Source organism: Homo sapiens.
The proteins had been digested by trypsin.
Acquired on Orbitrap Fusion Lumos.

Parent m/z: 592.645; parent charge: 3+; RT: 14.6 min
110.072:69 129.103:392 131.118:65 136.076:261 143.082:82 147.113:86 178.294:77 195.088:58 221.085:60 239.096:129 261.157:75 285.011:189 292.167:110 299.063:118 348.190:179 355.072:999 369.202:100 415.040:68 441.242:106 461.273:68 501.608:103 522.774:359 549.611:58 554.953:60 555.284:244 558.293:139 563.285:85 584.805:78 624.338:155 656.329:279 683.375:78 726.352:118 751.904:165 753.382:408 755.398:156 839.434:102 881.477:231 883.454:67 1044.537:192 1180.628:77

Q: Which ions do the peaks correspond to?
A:
y3 +HGR	369.202
y4 +W	555.284
y5 +T	656.329
y6 +V	755.398
y7 +Q	883.454
y10 +PVT	1180.628
y12 2+ +GK	683.375
y13 2+ +H	751.904
y13 3+	501.608
y14 3+ +C[Carbamidomethyl]	554.953
imm H	110.072

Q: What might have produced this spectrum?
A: IC[Carbamidomethyl]HGKPVTQVTWHGR, probability 0.99